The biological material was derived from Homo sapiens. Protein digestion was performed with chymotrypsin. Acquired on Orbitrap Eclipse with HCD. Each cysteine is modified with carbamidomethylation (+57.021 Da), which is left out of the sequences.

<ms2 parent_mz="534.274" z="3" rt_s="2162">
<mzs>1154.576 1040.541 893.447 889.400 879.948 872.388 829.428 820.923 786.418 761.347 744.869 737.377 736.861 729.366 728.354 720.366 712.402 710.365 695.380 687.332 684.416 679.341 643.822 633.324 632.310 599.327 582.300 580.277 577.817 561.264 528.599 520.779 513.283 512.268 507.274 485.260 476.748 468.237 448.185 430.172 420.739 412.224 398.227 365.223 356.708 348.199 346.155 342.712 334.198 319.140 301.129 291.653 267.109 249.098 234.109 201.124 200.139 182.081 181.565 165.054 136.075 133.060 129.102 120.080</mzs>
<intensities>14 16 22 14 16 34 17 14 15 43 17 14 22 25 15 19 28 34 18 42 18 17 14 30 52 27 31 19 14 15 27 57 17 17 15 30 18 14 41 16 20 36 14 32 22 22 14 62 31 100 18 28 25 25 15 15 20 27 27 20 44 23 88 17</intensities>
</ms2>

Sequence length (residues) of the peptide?
13 residues.

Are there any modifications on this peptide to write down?
No.

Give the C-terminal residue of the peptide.
Y (tyrosine).

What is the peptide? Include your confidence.
KERGQLQEAIEHY
Assignment confidence: 99%
Alternatives: none

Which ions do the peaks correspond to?
imm Y	136.075
y1+	182.081
internal EH-H2O	249.098
internal EH	267.109
b5-NH3++	291.653
y2-H2O+	301.129
y2+	319.140
b6-NH3++	348.199
b6++	356.708
b7-NH3++	412.224
b7++	420.739
y3-H2O+	430.172
y3+	448.185
b8-NH3++	476.748
b8++	485.260
b9-NH3++	512.268
b9++	520.779
precursor-NH3+++	528.599
y4+	561.264
b5-NH3+	582.300
b5+	599.327
y5+	632.310
b11-NH3++	633.324
a6+	684.416
b6-NH3+	695.380
b12++	710.365
b6+	712.402
y12-NH3++	728.354
y12++	736.861
y6+	761.347
y7-NH3+	872.388
y7+	889.400
b9+	1040.541

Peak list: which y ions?
y1, y2, y3, y4, y5, y6, y7 and y12.